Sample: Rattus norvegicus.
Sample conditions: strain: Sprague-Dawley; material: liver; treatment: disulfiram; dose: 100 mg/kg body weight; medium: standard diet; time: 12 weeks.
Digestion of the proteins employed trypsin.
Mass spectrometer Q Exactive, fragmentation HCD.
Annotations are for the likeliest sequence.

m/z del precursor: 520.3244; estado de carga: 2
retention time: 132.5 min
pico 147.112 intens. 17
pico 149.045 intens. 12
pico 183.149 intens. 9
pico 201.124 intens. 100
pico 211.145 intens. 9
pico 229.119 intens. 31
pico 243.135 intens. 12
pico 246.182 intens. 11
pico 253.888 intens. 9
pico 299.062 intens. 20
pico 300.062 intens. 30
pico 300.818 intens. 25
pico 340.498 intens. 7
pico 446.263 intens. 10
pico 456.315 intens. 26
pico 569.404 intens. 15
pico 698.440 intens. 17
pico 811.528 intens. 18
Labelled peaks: 147.112 (y(1) +K); 246.182 (y(2) +V); 456.315 (y(4) +PI); 569.404 (y(5) +L); 698.440 (y(6) +E); 811.528 (y(7) +L); 229.119 (b(2) +DL); 201.124 (a(2)); 183.149 (internal-LP-CO); 211.145 (internal-LP); 243.135 (internal-LE)
Suggested sequence: DLLELPIVK [confident, 99%]
Elemental formula: C49H86N10O14 | Calculated monoisotopic mass: 1038.6325 Da | Explained intensity: 70% | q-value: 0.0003 | Protein match: Nuclear pore complex protein Nup98-Nup96 (Nup98, P49793) | Taxon: Rattus norvegicus | Stretches of unproven order: D1-L2, P6-I7